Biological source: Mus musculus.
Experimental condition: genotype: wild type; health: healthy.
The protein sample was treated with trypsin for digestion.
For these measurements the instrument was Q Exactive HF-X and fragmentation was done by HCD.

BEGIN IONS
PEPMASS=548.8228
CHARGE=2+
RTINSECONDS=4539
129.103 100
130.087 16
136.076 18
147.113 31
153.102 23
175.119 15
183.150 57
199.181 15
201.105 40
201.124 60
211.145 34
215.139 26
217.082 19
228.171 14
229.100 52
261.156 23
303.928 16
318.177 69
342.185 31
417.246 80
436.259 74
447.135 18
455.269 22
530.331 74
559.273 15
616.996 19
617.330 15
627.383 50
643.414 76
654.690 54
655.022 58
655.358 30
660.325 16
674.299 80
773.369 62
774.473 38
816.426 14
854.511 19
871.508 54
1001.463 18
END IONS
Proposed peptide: ELGGIPIVGNK [0.99]
Mods: none | Chemical formula: C49H85N13O15 | Calculated monoisotopic mass: 1095.6288 Da | Precursor error: +2.0 ppm | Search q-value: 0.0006 | Source protein: Armadillo repeat-containing protein 10 (Armc10, Q9D0L7) | Species: Mus musculus | Order taken from the database: E1-L2, G3-I5
Fragment ions: y1-H2O 129.103 | y1-NH3 130.087 | y1 147.113 | a2 215.139 | y2 261.156 | y3 318.177 | y4 417.246 | y5 530.331 | y6 627.383 | y9 854.511